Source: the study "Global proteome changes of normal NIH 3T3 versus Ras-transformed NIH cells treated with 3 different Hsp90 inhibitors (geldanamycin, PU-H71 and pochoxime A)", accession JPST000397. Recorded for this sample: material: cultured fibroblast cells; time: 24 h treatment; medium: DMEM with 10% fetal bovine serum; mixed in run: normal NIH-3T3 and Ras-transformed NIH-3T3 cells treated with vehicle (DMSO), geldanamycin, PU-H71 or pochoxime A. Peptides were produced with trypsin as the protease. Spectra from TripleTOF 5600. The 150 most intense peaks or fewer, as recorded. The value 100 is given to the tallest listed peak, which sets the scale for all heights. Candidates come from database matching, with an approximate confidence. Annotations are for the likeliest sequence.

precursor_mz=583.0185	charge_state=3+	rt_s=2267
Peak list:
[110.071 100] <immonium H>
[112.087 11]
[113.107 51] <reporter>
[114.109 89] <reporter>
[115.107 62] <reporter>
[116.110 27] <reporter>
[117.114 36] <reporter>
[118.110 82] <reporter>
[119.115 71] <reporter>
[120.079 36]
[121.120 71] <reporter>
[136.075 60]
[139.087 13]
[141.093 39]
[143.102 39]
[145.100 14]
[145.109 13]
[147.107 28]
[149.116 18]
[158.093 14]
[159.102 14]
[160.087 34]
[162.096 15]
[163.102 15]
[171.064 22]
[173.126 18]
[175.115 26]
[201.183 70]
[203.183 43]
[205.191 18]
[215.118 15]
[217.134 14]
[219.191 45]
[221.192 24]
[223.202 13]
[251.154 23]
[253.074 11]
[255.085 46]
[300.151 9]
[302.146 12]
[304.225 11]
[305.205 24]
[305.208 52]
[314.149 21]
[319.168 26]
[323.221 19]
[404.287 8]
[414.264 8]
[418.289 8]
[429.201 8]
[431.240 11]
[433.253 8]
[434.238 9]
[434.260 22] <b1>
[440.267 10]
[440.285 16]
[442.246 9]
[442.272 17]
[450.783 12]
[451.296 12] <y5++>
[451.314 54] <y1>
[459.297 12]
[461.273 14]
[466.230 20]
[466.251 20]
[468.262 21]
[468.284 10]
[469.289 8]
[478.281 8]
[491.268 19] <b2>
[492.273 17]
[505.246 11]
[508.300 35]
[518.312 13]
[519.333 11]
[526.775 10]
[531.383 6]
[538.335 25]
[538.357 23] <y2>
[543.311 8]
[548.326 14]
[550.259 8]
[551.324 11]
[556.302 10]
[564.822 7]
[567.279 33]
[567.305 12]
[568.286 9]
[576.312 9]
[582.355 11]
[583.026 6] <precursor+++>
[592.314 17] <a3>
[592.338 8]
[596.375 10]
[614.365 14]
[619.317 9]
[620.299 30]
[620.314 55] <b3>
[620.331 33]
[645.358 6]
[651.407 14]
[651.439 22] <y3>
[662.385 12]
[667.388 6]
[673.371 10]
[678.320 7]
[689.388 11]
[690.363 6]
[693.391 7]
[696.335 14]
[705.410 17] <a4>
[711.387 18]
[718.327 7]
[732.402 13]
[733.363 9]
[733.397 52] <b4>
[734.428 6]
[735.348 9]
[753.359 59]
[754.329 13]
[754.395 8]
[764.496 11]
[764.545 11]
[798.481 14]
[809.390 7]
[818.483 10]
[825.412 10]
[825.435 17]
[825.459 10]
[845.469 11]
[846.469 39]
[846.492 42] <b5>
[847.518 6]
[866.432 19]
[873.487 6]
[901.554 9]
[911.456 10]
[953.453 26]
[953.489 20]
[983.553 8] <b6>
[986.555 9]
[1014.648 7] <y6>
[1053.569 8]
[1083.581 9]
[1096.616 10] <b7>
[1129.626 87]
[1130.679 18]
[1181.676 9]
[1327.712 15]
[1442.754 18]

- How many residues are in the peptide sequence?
  Length: 10 residues.

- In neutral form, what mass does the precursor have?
  1746.034 Da, where the mass equals 3 times (m/z − 1.00728).

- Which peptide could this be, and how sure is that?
  [+304.2054]-EGEIIHLISK[+304.2054]
Reliability: 99%